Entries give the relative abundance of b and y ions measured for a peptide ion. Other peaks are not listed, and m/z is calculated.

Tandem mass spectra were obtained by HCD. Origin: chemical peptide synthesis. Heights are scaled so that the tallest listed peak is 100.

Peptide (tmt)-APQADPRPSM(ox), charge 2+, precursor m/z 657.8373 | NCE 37
166.053	1	y1
301.207	30	b1
350.138	4	y3
398.260	1	b2
483.272	2	b7++
526.319	3	b3
575.314	2	b9++
597.356	5	b4
603.292	67	y5
712.383	100	b5
1014.467	2	y9

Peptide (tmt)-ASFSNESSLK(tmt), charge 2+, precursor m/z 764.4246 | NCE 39
301.207	77	b1
376.276	100	y1
388.239	72	b2
489.360	32	y2
535.308	35	b3
576.392	33	y3
622.340	28	b4
663.424	48	y4
736.383	29	b5
792.466	15	y5
865.425	36	b6
906.509	15	y6
952.457	21	b7
993.541	23	y7
1039.489	24	b8
1140.610	12	y8
1152.573	11	b9
1227.642	21	y9

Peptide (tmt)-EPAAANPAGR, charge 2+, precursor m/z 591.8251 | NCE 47
175.119	69	y1
232.140	14	y2
303.178	4	y3
359.213	100	b1
400.230	53	y4
456.266	12	b2
514.273	12	y5
527.303	35	b3
585.310	13	y6
598.340	53	b4
656.347	15	y7
669.377	43	b5
727.385	16	y8
783.420	43	b6
824.437	100	y9

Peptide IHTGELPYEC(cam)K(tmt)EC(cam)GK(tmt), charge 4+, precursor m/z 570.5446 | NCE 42
251.150	91	b2
352.198	22	b3
374.703	4	b7++
376.276	65	y1
409.219	8	b4
433.297	100	y2
511.260	5	y8+++
538.262	88	b5
540.318	47	y5++
593.328	54	y3
620.333	81	y6++
651.346	97	b6
684.854	75	y7++
722.370	34	y4
766.386	34	y8++
814.912	10	y9++
911.462	6	b8
1083.540	9	y14++

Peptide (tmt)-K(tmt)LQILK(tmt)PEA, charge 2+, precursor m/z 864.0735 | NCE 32
316.150	6	y3
527.873	2	b5++
587.428	17	b1
673.408	12	y4
700.512	8	b2
706.502	100	b6++
786.492	8	y5
819.550	23	b8++
828.571	26	b3
899.576	3	y6
941.655	12	b4
1027.635	3	y7
1054.739	13	b5
1140.719	6	y8
1411.997	2	b6

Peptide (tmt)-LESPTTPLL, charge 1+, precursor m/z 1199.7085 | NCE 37
245.186	9	y2
342.239	21	y3
343.254	47	b1
472.297	100	b2
559.329	81	b3
656.382	6	b4
757.429	40	b5
858.477	34	b6

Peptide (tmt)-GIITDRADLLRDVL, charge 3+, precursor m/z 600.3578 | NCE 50
132.102	11	y1
231.170	6	y2
287.192	59	b1
400.276	100	b2
443.271	8	b6++
478.790	2	b7++
502.298	9	y4
513.360	37	b3
536.303	83	b8++
592.845	7	b9++
614.407	9	b4
615.382	20	y5
649.388	3	b10++
728.466	19	y6
729.434	17	b5
843.493	5	y7

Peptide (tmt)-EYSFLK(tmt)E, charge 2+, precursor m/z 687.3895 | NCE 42
359.213	100	b1
505.318	48	y2
522.276	47	b2
609.308	73	b3
618.402	25	y3
756.377	55	b4
765.471	20	y4
852.503	23	y5
869.461	42	b5
1015.566	13	y6

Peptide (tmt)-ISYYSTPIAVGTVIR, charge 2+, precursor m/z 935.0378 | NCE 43
175.119	100	y1
288.203	12	y2
343.254	80	b1
430.286	68	b2
545.341	13	y5
593.350	40	b3
644.409	13	y6
715.446	9	y7
756.413	31	b4
843.445	28	b5
925.583	32	y9
944.493	44	b6
1113.663	17	y11
1154.630	12	b8
1439.789	10	y13